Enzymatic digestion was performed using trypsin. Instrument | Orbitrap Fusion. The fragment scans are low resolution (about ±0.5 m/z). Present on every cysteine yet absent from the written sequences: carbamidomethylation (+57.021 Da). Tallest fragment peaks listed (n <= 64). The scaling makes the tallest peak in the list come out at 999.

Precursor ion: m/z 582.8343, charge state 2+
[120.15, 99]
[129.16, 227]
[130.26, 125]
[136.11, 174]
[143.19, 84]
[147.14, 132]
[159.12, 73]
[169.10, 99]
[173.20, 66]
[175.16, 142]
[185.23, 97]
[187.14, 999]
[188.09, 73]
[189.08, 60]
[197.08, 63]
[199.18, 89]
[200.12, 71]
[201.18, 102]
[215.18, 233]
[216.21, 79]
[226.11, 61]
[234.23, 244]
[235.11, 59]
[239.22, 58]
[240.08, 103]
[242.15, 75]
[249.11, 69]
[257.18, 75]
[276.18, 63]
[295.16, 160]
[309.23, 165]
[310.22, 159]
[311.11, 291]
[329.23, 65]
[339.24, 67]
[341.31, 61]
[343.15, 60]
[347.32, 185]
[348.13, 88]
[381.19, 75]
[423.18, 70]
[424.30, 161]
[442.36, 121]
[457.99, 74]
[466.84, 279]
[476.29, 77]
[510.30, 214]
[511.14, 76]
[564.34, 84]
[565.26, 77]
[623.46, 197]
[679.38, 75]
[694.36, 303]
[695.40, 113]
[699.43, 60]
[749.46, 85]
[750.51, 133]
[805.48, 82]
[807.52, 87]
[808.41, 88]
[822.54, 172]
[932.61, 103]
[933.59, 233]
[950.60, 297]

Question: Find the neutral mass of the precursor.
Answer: Subtract 1.00728 from the m/z and multiply the result by 2: 1163.654 Da.

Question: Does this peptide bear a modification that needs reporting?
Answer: None to report.

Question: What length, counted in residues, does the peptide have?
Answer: 10 residues long.

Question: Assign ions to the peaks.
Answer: 129.16 = y1-H2O, 136.11 = immonium Y, 147.14 = y1, 187.14 = a2, 197.08 = b2-H2O, 215.18 = b2, 234.23 = y2, 329.23 = y3-H2O, 343.15 = b3, 347.32 = y3, 510.30 = y4, 511.14 = y4 iso1, 623.46 = y5, 694.36 = y6, 695.40 = y6 iso1, 805.48 = y7-NH3, 822.54 = y7, 932.61 = y8-H2O, 933.59 = y8-NH3, 950.60 = y8

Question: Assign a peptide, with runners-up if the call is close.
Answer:
#1 TIQQALYLSK | confident

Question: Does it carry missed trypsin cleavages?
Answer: Missed cleavages: none.

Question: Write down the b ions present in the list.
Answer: b2 and b3.

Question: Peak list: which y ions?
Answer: y1, y2, y3, y4, y5, y6, y7 and y8.

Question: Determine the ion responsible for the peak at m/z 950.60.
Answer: Assignment for m/z 950.60: y8, i.e. the last 8 residues (QQALYLSK), charge 1+.